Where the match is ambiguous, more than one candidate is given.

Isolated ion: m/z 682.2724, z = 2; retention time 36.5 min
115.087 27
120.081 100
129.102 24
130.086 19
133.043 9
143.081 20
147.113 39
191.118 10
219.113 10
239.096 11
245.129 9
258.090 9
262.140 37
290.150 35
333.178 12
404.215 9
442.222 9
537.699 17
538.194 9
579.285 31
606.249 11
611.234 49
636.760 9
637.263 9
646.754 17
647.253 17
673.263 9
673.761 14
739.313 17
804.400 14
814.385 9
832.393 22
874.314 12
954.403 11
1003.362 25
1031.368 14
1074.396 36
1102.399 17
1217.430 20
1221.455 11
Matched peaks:
147.113	y1+
262.140	y2+
333.178	y3+
404.215	y4+
1003.362	y8+
1074.396	y9+
537.699	y9++
1221.455	y10+
611.234	y10++
646.754	y11++
143.081	b2+
290.150	b3+
1031.368	b9+
1102.399	b10+
1217.430	b11+
129.102	y1-H2O+
130.086	y1-NH3+
115.087	a2+
673.263	p-H2O++
673.761	p-NH3++
191.118	internal AF-CO
219.113	internal AF
120.081	imm. F
133.043	imm. C(cam)
647.253	y11++ iso1
Candidates:
  AAFAEC(cam)C(cam)QAADK with a sodium ion in place of a proton (+21.982 Da) (unlocalised) [probable]
Precursor neutral mass: 1362.530 Da

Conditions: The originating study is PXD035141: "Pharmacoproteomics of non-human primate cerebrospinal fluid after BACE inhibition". The sample was obtained from Macaca mulatta. Sample details: material: cerebrospinal fluid. Proteins were subjected to digestion with trypsin. Acquisition: HCD on Q Exactive.